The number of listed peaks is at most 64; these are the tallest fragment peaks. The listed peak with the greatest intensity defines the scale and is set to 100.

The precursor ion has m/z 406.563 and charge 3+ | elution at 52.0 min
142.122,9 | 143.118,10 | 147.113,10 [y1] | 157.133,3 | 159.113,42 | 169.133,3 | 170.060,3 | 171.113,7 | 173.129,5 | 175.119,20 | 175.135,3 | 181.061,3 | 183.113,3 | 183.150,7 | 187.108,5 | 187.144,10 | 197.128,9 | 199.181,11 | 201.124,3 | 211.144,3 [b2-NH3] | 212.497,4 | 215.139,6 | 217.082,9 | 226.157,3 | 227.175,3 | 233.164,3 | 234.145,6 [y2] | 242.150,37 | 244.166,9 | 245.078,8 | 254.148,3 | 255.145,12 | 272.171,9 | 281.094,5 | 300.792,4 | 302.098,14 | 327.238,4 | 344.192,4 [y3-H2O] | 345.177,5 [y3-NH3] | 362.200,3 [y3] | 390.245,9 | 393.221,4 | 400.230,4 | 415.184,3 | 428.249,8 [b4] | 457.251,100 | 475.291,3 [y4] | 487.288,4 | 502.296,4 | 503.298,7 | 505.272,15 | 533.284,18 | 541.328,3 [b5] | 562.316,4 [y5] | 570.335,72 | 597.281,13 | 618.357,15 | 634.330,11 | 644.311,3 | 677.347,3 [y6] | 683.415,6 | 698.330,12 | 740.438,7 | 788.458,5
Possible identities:
- KVEALDSLQSK (probable)
Modified residues: none
Formula: C52H92N14O19
Monoisotopic mass: 1216.6663 Da
Explained intensity: 8%
Bonds covered: 7 of 10
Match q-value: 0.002
Source protein: Mitofusin-2 (Mfn2, Q8R500)
Protein positions: 720-730
Species: Rattus norvegicus
Precursor neutral mass: 1216.667 Da
Stretches of unproven order: K1-A4

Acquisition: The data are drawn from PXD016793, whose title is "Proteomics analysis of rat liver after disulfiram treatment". This sample is of Rattus norvegicus origin. Proteins were proteolysed with trypsin. The fragmentation method was HCD, and the measurements were made on Q Exactive.